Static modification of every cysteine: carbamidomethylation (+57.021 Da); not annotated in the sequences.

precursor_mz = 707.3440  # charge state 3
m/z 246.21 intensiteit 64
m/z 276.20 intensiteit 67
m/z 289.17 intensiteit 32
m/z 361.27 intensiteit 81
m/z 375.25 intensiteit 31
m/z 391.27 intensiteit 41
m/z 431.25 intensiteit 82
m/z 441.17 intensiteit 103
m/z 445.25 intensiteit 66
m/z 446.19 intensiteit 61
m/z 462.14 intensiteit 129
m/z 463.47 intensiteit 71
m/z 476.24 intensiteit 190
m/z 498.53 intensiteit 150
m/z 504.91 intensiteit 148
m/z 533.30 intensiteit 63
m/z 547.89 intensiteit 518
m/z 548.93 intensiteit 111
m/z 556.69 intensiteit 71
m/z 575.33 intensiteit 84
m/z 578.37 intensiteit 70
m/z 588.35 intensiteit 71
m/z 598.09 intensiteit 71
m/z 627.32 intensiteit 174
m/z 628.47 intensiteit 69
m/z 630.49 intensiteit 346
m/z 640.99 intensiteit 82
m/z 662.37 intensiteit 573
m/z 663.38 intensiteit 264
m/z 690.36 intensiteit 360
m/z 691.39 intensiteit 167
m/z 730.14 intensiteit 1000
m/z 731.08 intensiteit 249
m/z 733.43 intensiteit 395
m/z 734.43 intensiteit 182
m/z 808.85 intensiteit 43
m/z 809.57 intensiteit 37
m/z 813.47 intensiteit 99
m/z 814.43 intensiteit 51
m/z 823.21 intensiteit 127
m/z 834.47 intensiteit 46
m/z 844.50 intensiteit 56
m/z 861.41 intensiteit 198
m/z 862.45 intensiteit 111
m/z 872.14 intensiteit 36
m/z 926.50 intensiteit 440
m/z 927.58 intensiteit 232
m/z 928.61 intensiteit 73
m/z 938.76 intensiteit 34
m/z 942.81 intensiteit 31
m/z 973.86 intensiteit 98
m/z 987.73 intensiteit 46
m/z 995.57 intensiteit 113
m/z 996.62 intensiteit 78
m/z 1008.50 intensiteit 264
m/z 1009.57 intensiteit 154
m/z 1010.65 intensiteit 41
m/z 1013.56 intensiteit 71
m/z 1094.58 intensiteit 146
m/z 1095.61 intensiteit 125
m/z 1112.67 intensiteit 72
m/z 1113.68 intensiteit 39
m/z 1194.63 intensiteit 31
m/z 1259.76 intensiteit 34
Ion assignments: 246.21 is y(2), 361.27 is y(3), 375.25 is b(3)-H2O, 431.25 is y(7)^2, 476.24 is y(4), 498.53 is b(9)-H2O^2, 504.91 is y(8)^2, 547.89 is b(10)-H2O^2, 598.09 is y(10)^2, 630.49 is b(11)^2, 662.37 is y(5), 663.38 is y(5) isotope, 730.14 is b(13)^2, 733.43 is y(6), 734.43 is y(6) isotope, 813.47 is b(7), 814.43 is b(7) isotope, 823.21 is b(14)^2, 861.41 is y(7), 862.45 is y(7) isotope, 926.50 is b(8), 927.58 is b(8) isotope, 973.86 is b(17)^2, 995.57 is b(9)-H2O, 996.62 is b(9)-H2O isotope, 1008.50 is y(8), 1009.57 is y(8) isotope, 1013.56 is b(9), 1094.58 is b(10)-H2O, 1095.61 is b(10)-H2O isotope, 1112.67 is b(10), 1113.68 is b(10) isotope, 1194.63 is y(10), 1259.76 is b(11)
Peptide candidates:
1. (carb)-FSDHVALLSVFQAWDDAR	moderate
Observed mass: 2119.010 Da

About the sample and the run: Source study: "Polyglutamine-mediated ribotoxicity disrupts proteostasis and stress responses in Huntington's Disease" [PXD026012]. Species in the dataset: Homo sapiens and Mus musculus. The study asks how polyglutamine-expanded huntingtin disrupts translation, leading to ribosome pausing, collisions and eIF5A depletion in Huntington's disease models. Proteomics was done on isolated polysomes, including RNase-digested polysomes, and on detergent-resistant aggregate fractions from HD mouse brain and cultured cells. Experimental condition: method: CID, ion trap MS/MS peak list (MaxQuant). The peptides result from digestion with trypsin. Fragment m/z values are accurate only to about 0.5.